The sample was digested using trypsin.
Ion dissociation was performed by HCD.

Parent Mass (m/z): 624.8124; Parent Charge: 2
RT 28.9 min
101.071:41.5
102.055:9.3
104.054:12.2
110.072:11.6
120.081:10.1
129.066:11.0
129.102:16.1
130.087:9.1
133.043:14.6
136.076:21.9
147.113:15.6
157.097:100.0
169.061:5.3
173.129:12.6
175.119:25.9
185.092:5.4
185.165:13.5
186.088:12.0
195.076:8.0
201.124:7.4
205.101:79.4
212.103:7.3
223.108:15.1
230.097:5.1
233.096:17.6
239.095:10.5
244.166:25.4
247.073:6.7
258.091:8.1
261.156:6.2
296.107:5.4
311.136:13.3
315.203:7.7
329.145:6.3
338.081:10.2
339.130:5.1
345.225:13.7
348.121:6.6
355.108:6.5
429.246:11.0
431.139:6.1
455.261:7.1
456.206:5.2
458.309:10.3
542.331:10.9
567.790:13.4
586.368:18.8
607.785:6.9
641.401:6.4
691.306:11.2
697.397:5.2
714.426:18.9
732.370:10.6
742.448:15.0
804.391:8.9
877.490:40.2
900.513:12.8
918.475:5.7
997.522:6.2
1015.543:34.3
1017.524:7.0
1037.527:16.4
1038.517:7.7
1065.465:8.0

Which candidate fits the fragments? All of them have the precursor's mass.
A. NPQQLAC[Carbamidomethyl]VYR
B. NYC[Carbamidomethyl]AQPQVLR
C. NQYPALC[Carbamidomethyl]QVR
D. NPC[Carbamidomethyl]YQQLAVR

It's D: NPC[Carbamidomethyl]YQQLAVR. The b and y ions that match come to 4 for A, 2 for B, 2 for C and 9 for D.

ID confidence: confident, 99%
Annotation: Imm-Q 101.071 | y7 877.490 | y1 175.119 | Imm-Y 136.076 | y6 714.426 | y5 586.368 | y8 1037.527 | Imm-C(cam) 133.043 | y3 345.225 | y9++ 567.790 | y4 458.309 | b2-NH3 195.076 | b2 212.103 | b3-NH3 355.108 | y6-NH3 697.397